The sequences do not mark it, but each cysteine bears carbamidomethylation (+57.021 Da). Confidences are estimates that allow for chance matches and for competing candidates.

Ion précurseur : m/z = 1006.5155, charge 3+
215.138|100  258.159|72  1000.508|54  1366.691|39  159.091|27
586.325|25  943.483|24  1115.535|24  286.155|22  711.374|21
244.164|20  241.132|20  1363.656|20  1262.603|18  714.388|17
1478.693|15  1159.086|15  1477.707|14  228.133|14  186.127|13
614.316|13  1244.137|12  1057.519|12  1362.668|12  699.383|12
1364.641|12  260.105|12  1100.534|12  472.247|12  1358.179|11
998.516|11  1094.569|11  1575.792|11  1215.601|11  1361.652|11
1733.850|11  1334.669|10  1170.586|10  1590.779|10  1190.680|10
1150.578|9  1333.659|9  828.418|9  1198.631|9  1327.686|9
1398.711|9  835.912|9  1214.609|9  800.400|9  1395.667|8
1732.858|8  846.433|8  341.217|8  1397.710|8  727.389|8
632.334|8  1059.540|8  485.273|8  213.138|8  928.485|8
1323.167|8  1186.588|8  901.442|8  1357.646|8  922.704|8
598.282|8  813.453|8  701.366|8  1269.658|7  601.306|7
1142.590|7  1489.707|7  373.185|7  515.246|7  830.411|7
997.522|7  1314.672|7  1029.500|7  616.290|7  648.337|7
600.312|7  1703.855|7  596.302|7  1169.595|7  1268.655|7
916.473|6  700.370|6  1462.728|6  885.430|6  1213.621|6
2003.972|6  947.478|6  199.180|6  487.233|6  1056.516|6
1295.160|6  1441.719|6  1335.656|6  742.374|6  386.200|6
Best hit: no reliable match
Neutral mass: 3016.525 Da

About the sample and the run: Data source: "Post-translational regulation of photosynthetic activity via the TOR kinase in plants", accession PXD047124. In terms of species, the sample is from Nicotiana benthamiana. Cleaved with trypsin. MS2 spectra: HCD, acquired on Q Exactive.